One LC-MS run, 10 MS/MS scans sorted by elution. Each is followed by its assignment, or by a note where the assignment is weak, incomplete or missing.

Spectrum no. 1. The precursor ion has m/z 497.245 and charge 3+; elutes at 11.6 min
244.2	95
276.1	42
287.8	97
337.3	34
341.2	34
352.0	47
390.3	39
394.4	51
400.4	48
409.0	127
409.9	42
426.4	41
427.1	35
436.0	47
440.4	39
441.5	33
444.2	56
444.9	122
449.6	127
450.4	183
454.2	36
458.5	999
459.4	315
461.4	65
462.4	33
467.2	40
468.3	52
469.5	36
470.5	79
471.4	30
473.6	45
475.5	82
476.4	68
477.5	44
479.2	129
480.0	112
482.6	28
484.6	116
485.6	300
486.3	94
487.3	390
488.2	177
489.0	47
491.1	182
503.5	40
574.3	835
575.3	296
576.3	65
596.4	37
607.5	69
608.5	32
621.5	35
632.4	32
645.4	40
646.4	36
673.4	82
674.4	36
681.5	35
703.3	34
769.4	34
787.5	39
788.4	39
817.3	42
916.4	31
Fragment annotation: 390.3 y3+; 487.3 y4+; 244.2 y4++; 574.3 y5+; 287.8 y5++; 673.4 y6+; 337.3 y6++; 787.5 y7+; 394.4 y7++; 458.5 y8++; 681.5 y12++; 276.1 b2+; 703.3 b6+; 817.3 b7+; 409.0 b7++; 916.4 b8+; 674.4 y6+ isotope
Interpretation: KM(+15.99)PSN(+0.98)QNVSPSQR [90%]
PTMs: oxidation on M2 and deamidation on N5 | Calculated mass: 1488.6991 Da

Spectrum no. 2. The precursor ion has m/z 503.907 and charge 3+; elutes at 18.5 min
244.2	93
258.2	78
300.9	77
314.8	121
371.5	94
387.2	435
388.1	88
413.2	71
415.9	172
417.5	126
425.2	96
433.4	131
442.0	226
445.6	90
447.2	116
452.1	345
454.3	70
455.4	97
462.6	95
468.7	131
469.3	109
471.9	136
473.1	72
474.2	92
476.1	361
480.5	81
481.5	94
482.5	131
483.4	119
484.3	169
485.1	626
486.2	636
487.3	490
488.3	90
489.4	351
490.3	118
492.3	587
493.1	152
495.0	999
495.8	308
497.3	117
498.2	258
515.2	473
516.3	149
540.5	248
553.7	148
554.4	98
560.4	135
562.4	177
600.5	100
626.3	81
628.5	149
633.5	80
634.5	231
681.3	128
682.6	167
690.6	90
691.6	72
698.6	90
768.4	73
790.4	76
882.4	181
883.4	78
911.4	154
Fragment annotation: 387.2 y3+; 515.2 y4+; 258.2 y4++; 628.5 y5+; 314.8 y5++; 634.5 y11++; 768.4 b7+; 882.4 b8+; 442.0 b8++; 562.4 b10++; 489.4 b9-H2O++; 388.1 y3+ isotope; 516.3 y4+ isotope; 883.4 b8+ isotope
Interpretation: IESHETANLQDD(-18.01)R [45%]; or IESHETANLQD(-18.01)DR [45%]
The doubt is over which residue is modified.

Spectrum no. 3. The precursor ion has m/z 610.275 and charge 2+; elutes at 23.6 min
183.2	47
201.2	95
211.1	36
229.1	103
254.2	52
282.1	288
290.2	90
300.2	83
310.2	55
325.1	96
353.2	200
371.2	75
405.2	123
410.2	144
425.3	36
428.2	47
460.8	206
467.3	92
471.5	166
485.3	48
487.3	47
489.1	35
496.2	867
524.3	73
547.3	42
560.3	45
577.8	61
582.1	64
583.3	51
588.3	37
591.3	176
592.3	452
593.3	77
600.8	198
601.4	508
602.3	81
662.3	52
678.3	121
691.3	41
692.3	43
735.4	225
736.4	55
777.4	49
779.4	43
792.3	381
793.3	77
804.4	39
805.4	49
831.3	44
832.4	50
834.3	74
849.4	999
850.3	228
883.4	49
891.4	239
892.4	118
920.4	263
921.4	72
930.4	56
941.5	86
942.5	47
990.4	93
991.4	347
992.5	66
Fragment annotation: 290.2 y2+; 405.2 y3+; 591.3 y4+; 678.3 y5+; 735.4 y6+; 792.3 y7+; 849.4 y8+; 425.3 y8++; 920.4 y9+; 460.8 y9++; 991.4 y10+; 496.2 y10++; 229.1 b2+; 300.2 b3+; 371.2 b4+; 428.2 b5+; 485.3 b6+; 930.4 b10+; 831.3 y8-H2O+; 832.4 y8-NH3+; 211.1 b2-H2O+; 282.1 b3-H2O+; 353.2 b4-H2O+; 410.2 b5-H2O+; 467.3 b6-H2O+; 524.3 b7-H2O+; 201.2 a2+; 601.4 parent-H2O++; 736.4 y6+ isotope; 793.3 y7+ isotope; 850.3 y8+ isotope; 921.4 y9+ isotope; 992.5 y10+ isotope
Interpretation: EVAAGGGSWDDR [99%]
PTMs: none | Calculated mass: 1218.5265 Da | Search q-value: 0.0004

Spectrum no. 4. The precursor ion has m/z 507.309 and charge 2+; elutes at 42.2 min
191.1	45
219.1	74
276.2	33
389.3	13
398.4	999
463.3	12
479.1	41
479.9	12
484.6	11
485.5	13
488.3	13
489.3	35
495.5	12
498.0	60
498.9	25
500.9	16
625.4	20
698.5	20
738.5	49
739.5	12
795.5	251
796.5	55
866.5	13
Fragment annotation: 276.2 y2+; 389.3 y3+; 795.5 y7+; 398.4 y7++; 219.1 b2+; 625.4 b6+; 738.5 b7+; 191.1 a2+; 739.5 b7+ isotope; 796.5 y7+ isotope
Interpretation: FAPPLVIKE [99%]
PTMs: none | Calculated mass: 1012.5957 Da | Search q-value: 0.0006

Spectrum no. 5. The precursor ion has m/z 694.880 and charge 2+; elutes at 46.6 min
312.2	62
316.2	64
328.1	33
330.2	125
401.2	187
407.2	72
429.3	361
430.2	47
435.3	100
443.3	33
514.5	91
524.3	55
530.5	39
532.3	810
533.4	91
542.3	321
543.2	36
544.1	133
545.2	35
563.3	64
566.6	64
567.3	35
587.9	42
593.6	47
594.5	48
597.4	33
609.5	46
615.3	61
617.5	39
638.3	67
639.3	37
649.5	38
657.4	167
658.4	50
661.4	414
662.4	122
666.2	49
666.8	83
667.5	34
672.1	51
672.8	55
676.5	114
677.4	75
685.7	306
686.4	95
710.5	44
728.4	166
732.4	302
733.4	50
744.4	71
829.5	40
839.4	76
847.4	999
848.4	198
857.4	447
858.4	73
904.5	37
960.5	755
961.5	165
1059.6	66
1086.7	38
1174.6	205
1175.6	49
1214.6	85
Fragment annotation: 435.3 y3+; 532.3 y4+; 661.4 y5+; 732.4 y6+; 847.4 y7+; 960.5 y8+; 1059.6 y9+; 530.5 y9++; 1174.6 y10+; 587.9 y10++; 638.3 y11++; 330.2 b3+; 429.3 b4+; 542.3 b5+; 657.4 b6+; 728.4 b7+; 857.4 b8+; 1214.6 b11+; 312.2 b3-H2O+; 524.3 b5-H2O+; 710.5 b7-H2O+; 839.4 b8-H2O+; 401.2 a4+; 514.5 a5+ or y4-H2O+; 685.7 parent-H2O++; 430.2 b4+ isotope; 533.4 y4+ isotope; 543.2 b5+ isotope; 658.4 b6+ isotope; 662.4 y5+ isotope; 733.4 y6+ isotope; 848.4 y7+ isotope; 858.4 b8+ isotope; 961.5 y8+ isotope; 1175.6 y10+ isotope
Interpretation: ITDVIDAEPFIR [99%]
PTMs: none | Calculated mass: 1387.7347 Da | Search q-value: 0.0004

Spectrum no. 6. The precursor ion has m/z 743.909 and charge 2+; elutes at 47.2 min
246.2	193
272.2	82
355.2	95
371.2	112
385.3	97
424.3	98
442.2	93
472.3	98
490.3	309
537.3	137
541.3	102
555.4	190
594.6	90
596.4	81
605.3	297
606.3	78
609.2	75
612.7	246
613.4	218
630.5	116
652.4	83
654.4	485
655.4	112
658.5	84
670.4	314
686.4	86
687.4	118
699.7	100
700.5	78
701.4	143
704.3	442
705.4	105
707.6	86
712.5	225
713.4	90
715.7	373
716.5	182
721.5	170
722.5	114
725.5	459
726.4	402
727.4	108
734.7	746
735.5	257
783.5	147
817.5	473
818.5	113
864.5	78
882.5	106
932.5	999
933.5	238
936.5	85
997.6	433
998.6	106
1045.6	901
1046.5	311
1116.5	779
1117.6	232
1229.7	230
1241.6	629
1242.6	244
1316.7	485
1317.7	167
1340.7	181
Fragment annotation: 246.2 y2+; 490.3 y4+; 605.3 y5+; 704.3 y6+; 817.5 y7+; 932.5 y8+; 1045.6 y9+; 1116.5 y10+; 1229.7 y11+; 1316.7 y12+; 371.2 b3+; 442.2 b4+; 555.4 b5+; 670.4 b6+; 783.5 b7+; 882.5 b8+; 997.6 b9+; 1241.6 b11+; 1340.7 b12+; 472.3 y4-H2O+; 687.4 y6-NH3+; 424.3 b4-H2O+; 537.3 b5-H2O+; 652.4 b6-H2O+; 864.5 b8-H2O+; 734.7 parent-H2O++; 606.3 y5+ isotope; 705.4 y6+ isotope; 818.5 y7+ isotope; 933.5 y8+ isotope; 998.6 b9+ isotope; 1046.5 y9+ isotope; 1117.6 y10+ isotope; 1242.6 b11+ isotope; 1317.7 y12+ isotope
Interpretation: (+42.01)-KSLALDIVDEDVK [90%]
PTMs: acetylation on the N-terminus | Calculated mass: 1485.7926 Da | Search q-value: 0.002

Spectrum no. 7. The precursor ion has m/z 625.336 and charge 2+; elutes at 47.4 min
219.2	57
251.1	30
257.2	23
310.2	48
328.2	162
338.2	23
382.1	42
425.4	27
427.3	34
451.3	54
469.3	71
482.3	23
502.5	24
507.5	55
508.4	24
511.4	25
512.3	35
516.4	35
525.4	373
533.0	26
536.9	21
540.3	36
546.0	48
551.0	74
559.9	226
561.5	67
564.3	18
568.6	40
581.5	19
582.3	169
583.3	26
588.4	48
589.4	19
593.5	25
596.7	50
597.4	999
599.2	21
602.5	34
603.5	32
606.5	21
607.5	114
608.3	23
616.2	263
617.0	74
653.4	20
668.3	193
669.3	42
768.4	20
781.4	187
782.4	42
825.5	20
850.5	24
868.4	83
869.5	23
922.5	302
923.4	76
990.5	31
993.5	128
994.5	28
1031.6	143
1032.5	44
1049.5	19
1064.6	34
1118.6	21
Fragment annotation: 219.2 y2+; 382.1 y3+; 469.3 y4+; 582.3 y5+; 768.4 y6+; 825.5 y7+; 922.5 y8+; 993.5 y9+; 561.5 y10++; 257.2 b3+; 328.2 b4+; 425.4 b5+; 482.3 b6+; 668.3 b7+; 781.4 b8+; 868.4 b9+; 1031.6 b10+; 1118.6 b11+; 559.9 b11++; 451.3 y4-H2O+; 310.2 b4-H2O+; 850.5 b9-H2O+; 616.2 parent-H2O++; 583.3 y5+ isotope; 669.3 b7+ isotope; 782.4 b8+ isotope; 869.5 b9+ isotope; 923.4 y8+ isotope; 994.5 y9+ isotope; 1032.5 b10+ isotope
Interpretation: GAKAPGWLSYSL [99%]
PTMs: none | Calculated mass: 1248.6503 Da | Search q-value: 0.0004

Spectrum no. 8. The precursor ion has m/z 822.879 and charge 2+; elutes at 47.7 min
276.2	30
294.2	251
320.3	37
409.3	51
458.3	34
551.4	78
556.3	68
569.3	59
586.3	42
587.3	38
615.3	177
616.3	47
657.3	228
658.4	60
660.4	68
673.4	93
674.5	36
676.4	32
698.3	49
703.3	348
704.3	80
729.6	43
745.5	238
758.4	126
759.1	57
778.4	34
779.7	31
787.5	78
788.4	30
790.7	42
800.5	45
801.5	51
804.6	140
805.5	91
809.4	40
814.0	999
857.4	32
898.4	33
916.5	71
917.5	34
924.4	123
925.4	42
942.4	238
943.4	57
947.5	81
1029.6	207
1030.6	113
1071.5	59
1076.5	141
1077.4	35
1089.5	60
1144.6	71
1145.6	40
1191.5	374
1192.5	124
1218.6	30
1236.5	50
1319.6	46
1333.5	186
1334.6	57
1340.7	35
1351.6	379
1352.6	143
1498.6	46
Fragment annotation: 294.2 y2+; 409.3 y3+; 556.3 y4+; 703.3 y5+; 947.5 y7+; 1076.5 y8+; 1191.5 y9+; 1319.6 y10+; 660.4 y10++; 745.5 y12++; 569.3 b5+; 698.3 b6+; 942.4 b8+; 1089.5 b9+; 1236.5 b10+; 1351.6 b11+; 1498.6 b12+; 276.2 y2-H2O+; 551.4 b5-H2O+; 809.4 b7-H2O+; 924.4 b8-H2O+; 1071.5 b9-H2O+; 1218.6 b10-H2O+; 1333.5 b11-H2O+; 814.0 parent-H2O++; 704.3 y5+ isotope; 943.4 b8+ isotope; 1077.4 y8+ isotope; 1192.5 y9+ isotope; 1352.6 b11+ isotope
Interpretation: (+26.02)-EGLKDEEDFFDFK [75%]

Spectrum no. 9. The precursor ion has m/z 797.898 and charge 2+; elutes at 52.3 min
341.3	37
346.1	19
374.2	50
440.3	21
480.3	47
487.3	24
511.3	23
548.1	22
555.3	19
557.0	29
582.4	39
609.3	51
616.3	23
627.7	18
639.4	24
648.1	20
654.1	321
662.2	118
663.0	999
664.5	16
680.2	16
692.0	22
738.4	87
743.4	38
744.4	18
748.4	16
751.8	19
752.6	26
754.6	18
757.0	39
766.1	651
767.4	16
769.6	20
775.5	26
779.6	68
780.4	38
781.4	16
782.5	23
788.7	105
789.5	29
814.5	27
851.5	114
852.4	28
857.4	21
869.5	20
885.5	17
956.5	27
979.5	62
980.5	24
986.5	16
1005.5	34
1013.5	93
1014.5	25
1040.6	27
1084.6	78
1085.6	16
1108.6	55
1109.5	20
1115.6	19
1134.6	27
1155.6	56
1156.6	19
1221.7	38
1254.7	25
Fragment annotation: 480.3 y4+; 609.3 y5+; 738.4 y6+; 851.5 y7+; 979.5 y8+; 1108.6 y9+; 1221.7 y10+; 374.2 b3+; 487.3 b4+; 616.3 b5+; 857.4 b7+; 1115.6 b9+; 788.7 parent-H2O++; 852.4 y7+ isotope; 980.5 y8+ isotope; 1109.5 y9+ isotope
Interpretation: (+42.01)-MAELEKLEEAFSR [30%]

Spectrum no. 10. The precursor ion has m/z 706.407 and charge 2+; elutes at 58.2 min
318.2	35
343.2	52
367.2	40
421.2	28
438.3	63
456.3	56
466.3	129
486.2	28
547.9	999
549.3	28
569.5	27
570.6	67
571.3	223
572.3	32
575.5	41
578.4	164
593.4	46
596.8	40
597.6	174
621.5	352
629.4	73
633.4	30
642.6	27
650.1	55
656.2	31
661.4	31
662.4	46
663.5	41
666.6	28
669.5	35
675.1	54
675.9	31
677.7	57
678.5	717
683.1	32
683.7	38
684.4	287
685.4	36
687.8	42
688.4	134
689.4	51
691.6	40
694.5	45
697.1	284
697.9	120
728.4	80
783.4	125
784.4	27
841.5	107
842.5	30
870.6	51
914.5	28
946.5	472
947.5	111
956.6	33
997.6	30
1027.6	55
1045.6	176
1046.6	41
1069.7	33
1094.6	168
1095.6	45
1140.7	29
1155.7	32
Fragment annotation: 343.2 y3+; 456.3 y4+; 571.3 y5+; 684.4 y6+; 783.4 y7+; 946.5 y8+; 1045.6 y9+; 621.5 y11++; 367.2 b4+; 466.3 b5+; 629.4 b6+; 728.4 b7+; 841.5 b8+; 956.6 b9+; 1069.7 b10+; 1140.7 b11+; 1027.6 y9-H2O+; 572.3 y5+ isotope; 685.4 y6+ isotope; 784.4 y7+ isotope; 842.5 b8+ isotope; 947.5 y8+ isotope; 1046.6 y9+ isotope
Interpretation: LGPVVYVLDLAD(-18.01)R [85%]
PTMs: dehydration on D12 | Calculated mass: 1410.7871 Da | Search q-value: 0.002

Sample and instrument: Fragmentation: CID; instrument: Orbitrap Fusion ETD. Fragments were measured at unit resolution, so match them within 0.5 m/z. Source: synthetic peptides.